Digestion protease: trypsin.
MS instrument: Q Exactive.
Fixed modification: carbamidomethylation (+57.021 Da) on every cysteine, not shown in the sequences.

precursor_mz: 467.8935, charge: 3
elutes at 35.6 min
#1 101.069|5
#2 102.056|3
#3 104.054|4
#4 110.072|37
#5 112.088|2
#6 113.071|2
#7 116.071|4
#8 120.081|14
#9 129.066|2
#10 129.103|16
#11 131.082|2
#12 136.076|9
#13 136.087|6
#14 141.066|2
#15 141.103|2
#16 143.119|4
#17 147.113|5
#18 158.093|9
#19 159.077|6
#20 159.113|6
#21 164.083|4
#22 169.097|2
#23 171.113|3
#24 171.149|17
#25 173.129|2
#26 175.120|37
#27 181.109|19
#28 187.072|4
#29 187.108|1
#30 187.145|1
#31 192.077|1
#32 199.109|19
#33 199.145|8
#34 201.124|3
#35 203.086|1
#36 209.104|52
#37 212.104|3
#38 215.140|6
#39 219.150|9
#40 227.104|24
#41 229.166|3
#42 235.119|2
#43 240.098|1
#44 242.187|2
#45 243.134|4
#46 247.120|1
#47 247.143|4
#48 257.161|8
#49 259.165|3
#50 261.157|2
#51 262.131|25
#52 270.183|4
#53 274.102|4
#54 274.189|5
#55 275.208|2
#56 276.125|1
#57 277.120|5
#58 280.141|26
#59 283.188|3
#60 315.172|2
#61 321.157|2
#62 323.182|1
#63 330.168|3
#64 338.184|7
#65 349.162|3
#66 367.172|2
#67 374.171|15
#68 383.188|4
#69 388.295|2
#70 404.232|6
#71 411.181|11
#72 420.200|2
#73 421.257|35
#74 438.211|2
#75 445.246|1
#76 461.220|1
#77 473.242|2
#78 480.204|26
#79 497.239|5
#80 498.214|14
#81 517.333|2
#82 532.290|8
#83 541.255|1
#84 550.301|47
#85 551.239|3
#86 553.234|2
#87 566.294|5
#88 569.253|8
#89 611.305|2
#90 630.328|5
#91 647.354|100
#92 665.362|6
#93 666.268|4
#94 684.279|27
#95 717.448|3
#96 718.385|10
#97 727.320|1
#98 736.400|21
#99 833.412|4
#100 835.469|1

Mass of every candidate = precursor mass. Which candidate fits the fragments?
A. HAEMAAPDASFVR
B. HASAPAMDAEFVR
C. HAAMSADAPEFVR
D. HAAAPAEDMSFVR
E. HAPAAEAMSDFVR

Option C, HAAMSADAPEFVR. Matched b and y ions stand at 4 for A, 6 for B, 13 for C, 5 for D and 4 for E.

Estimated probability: 99%
Peak assignments: y5 (647.354), b2 (209.104), y4 (550.301), imm. H (110.072), y1 (175.120), y3 (421.257), b7 (684.279), b5-H2O (480.204), b3 (280.141), b3-H2O (262.131), int. PE (227.104), int. PE-CO (199.109), a2 (181.109), int. PEF (374.171), b5 (498.214), imm. F (120.081), b4 (411.181), y6 (718.385), y1-NH3 (158.093), int. FV-CO (219.150), y4-H2O (532.290), b6 (569.253), y2-NH3 (257.161), int. SA (159.077), y3-NH3 (404.232), y2 (274.189), y5-NH3 (630.328), int. EF (277.120), a4 (383.188), int. SAD (274.102), imm. M (104.054), b7-H2O (666.268), int. AD (187.072), int. FV (247.143), y7 (833.412), imm. E (102.056), b6-H2O (551.239), imm. R-NH3 (112.088), int. SA-CO (131.082), int. SA-H2O (141.066), y5-H2O++ (315.172), int. AP-CO (141.103), int. PEFV (473.242), int. AP (169.097), a6 (541.255), b6-H2O++ (276.125), int. AM (203.086)